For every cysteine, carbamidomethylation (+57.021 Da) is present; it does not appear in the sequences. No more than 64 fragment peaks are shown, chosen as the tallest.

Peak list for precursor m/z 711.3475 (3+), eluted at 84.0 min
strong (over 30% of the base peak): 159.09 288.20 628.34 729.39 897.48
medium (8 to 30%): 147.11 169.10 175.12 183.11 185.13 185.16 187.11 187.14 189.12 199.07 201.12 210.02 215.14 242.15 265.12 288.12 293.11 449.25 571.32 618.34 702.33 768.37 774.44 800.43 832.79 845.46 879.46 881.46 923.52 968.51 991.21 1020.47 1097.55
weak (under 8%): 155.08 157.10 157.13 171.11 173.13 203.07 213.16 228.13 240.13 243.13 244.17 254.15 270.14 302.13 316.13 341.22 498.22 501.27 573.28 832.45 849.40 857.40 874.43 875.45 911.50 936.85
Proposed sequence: SN(deam)VSALEFWEAPATGPADIR - 0.99
Modified residues: deamidation on N2
Elemental formula: C95H142N24O32
Theoretical neutral mass: 2131.0222 Da
Error: -0.7 ppm
Cleavages seen: 14 of 19
Observed mass: 2131.021 Da
Order not fixed by the main ion series: S1-N2, S4-L6, P16-D18
Ion assignments: 155.08 [int. GP], 157.13 [int. AL-CO], 159.09 [immonium W], 169.10 [int. AP], 175.12 [y1], 185.13 [int. AL], 187.11 [int. VS], 203.07 [b2], 215.14 [int. LE-CO], 240.13 [int. APA], 243.13 [int. LE], 270.14 [int. PAT], 288.20 [y2], 302.13 [b3], 316.13 [int. WE], 449.25 [y9(2+)], 571.32 [y5], 573.28 [b6], 628.34 [y6], 702.33 [b7], 729.39 [y7], 800.43 [y8], 849.40 [b8], 879.46 [y9-H2O], 897.48 [y9], 968.51 [y10], 1097.55 [y11]

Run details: This one is from Homo sapiens. Sample details: material: lung tissue; clinical group: lung adenocarcinoma tumor; method: nanoLC-MS/MS, Q Exactive Plus, data-dependent, label-free. The technique used to fragment the peptides was HCD.